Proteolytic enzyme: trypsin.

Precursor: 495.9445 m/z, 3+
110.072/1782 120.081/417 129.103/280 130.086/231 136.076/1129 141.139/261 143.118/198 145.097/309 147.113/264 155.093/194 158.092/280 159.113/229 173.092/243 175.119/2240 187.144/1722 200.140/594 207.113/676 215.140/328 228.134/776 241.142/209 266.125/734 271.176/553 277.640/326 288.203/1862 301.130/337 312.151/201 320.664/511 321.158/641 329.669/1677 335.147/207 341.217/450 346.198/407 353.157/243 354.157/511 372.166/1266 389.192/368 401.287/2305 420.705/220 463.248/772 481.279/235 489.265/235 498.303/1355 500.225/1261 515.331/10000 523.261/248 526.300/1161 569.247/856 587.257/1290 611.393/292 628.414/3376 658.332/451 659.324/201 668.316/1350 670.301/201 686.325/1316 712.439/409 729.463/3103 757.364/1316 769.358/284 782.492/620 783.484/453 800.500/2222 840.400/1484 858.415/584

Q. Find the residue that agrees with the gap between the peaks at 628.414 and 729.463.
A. A residue mass of 101.048, that of threonine (T), matches the observed gap of 101.049.

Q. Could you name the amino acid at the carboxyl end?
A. Arginine, R.

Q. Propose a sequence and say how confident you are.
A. AYHQSVATLNLIR
Confidence: 99%
Close rivals: nothing close

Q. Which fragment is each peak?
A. y1+ 175.119 | y2+ 288.203 | y3+ 401.287 | y4+ 515.331 | y5+ 628.414 | y6+ 729.463 | y7+ 800.500 | b3+ 372.166 | b4+ 500.225 | b5+ 587.257 | b6+ 686.325 | b7+ 757.364 | b8+ 858.415 | y1-NH3+ 158.092 | y2-NH3+ 271.176 | y4-NH3+ 498.303 | y5-NH3+ 611.393 | y6-NH3+ 712.439 | y7-H2O+ 782.492 | b3-H2O+ 354.157 | b5-H2O+ 569.247 | b6-H2O+ 668.316 | b8-H2O+ 840.400 | b8-H2O++ 420.705 | a2+ 207.113 | a6+ 658.332 | internal AT-CO 145.097 | internal AT 173.092 | internal TL-CO 187.144 | internal LN-CO 200.140 | internal TL 215.140 | internal LN 228.134 | internal HQ 266.125 | internal YH 301.130 | internal HQS-H2O 335.147 | internal LNL 341.217 | internal HQS 353.157 | imm. H 110.072 | imm. Y 136.076

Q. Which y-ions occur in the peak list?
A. y1, y2, y3, y4, y5, y6 and y7.